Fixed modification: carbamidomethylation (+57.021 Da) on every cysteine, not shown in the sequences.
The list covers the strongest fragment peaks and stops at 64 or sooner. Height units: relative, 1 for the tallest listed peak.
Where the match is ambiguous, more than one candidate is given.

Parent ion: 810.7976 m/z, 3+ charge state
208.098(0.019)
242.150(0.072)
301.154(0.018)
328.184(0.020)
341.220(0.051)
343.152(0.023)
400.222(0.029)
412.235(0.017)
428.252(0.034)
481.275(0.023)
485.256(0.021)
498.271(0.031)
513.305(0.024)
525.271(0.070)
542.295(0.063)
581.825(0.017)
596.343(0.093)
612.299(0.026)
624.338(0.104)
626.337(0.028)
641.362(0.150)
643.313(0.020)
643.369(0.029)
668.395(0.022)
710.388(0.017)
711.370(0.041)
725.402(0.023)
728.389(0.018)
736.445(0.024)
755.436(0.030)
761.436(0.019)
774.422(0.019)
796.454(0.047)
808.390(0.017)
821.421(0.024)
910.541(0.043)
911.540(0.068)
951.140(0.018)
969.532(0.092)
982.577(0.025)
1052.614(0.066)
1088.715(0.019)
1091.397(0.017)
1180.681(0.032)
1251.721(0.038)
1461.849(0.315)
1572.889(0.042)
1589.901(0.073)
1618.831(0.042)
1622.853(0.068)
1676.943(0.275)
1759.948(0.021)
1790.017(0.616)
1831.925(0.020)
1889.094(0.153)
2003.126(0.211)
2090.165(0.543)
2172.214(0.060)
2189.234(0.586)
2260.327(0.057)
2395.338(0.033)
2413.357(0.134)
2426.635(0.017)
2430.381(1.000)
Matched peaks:
2430.38  prec
1790.02  y16
2189.23  y20
2090.17  y19
1461.85  y13
1676.94  y15
2003.13  y18
1889.09  y17
641.36  b6
624.34  b6-NH3
969.53  b9
1589.90  y14
242.15  b2
525.27  b5-NH3
1052.61  y9
542.30  b5
2172.21  y20-NH3
341.22  b3
910.54  y7
1572.89  y14-NH3
1251.72  y11
428.25  b4
1180.68  y10
400.22  int VSNV
736.45  b7-H2O
481.28  int PLAQA
301.15  int VSN
Best match: LQVSNVLSQPLAQAAVK(+86.04)LEHAK
Certainty: medium
Precursor neutral mass: 2429.371 Da

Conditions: This one is from Mus musculus. The sample: material: kidney. The proteins were cleaved with trypsin. The experiment used timsTOF Pro as its mass spectrometer. Peaks come from MaxQuant's processed lists, in which most multiply charged fragments are given as 1+.